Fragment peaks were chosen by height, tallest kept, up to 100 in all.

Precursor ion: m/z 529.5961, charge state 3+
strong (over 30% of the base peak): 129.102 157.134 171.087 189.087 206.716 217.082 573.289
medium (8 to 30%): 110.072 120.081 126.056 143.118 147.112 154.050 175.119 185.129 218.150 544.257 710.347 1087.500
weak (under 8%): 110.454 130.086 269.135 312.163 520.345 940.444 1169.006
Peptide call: SEVAIFTEHPEEAK (near certain, 99%)
Modified residues: none
Chemical formula: C70H107N17O25
Monoisotopic mass: 1585.7624 Da
Error: +2.6 ppm
Intensity explained: 62%
Backbone bonds with an ion: 7 of 13
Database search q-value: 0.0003
Precursor neutral mass: 1585.766 Da
Order not shown by the fragments: S1-E2, V3-I5, T7-E8, P10-E12
Annotation:
110.072: immonium H
120.081: immonium F
129.102: y1-H2O
130.086: y1-NH3
147.112: y1
157.134: int(AI-CO)
185.129: int(AI)
189.087: a2
217.082: b2
218.150: y2
544.257: y9^2
573.289: y5
710.347: y6
940.444: y8
1087.500: y9

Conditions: This one is from Pyrococcus furiosus. Sample details: strain: HisOnly; material: His-tag affinity eluate from cell lysate; genotype: plasmid expressing 6xHis-tag only; treatment: pulldown bait: His-tag only (control); time: 12 hours growth; medium: half-strength SME with yeast extract, peptone, pyruvate; setting: 95 °C, anaerobic. The proteins had been digested by trypsin. Mass spectrometer: Q Exactive HF.